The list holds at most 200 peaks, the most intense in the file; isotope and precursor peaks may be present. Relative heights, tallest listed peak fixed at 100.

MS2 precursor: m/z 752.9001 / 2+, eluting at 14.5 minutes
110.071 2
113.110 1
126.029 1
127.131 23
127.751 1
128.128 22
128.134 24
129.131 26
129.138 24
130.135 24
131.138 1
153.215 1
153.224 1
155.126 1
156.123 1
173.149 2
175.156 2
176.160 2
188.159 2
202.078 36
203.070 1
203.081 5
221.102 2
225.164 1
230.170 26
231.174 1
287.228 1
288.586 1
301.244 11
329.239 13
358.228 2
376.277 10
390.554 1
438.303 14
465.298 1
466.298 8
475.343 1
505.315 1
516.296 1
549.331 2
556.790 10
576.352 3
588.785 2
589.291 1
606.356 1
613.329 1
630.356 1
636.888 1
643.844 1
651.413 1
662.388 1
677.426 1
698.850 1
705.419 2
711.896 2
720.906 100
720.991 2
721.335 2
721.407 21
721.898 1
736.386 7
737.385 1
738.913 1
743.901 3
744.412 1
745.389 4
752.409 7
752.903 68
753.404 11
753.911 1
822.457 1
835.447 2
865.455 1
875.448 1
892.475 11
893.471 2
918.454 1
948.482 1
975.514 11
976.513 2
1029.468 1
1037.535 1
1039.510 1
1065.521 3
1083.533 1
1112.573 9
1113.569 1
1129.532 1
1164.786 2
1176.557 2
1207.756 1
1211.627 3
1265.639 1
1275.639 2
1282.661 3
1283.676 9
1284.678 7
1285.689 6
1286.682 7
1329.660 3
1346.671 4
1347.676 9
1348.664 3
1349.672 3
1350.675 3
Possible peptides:
- [TMT6plex]-VHM[Oxidation]GVC[Carbamidomethyl]AEK[TMT6plex] - strong
Molecular formula: C58[13C]8H111N15[15N]2O18S2; Calculated mass: 1503.7944 Da; Share of listed intensity explained: 75%; Bonds covered: 8 of 8
Fragment assignments:
m/z 376.277: y1
m/z 505.315: y2
m/z 576.352: y3
m/z 736.386: y4
m/z 835.447: y5
m/z 892.475: y6
m/z 1039.510: y7
m/z 1176.557: y8
m/z 588.785: y8++
m/z 329.239: b1
m/z 466.298: b2
m/z 613.329: b3
m/z 1129.532: b8
m/z 875.448: y6-NH3
m/z 975.514: y7-CH4SO
m/z 1112.573: y8-CH4SO
m/z 556.790: y8-CH4SO++
m/z 549.331: b3-CH4SO
m/z 606.356: b4-CH4SO
m/z 705.419: b5-CH4SO
m/z 865.455: b6-CH4SO
m/z 301.244: a1
m/z 438.303: a2
m/z 720.906: parent-CH4SO++
m/z 743.901: parent-H2O++
m/z 752.903: parent++
m/z 110.071: immonium H
m/z 230.170: cleaved tag
m/z 127.131: tag reporter
m/z 128.128: tag reporter
m/z 128.134: tag reporter
m/z 129.131: tag reporter
m/z 129.138: tag reporter
m/z 130.135: tag reporter
m/z 131.138: tag reporter
m/z 231.174: cleaved tag isotope
m/z 589.291: y8++ isotope
m/z 721.407: parent-CH4SO++ isotope
m/z 737.385: y4 isotope
m/z 753.404: parent++ isotope
m/z 753.911: parent++ 2nd isotope
m/z 893.471: y6 isotope
m/z 976.513: y7-CH4SO isotope
m/z 1113.569: y8-CH4SO isotope

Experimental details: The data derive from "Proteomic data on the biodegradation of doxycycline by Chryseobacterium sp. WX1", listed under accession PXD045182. Organism(s): Chryseobacterium sp. P567. The sample: strain: WX1; material: cells; time: 24 h; medium: doxycycline degradation medium. Digestion enzyme: trypsin. Fragmentation by HCD; spectra measured on Orbitrap Exploris 480.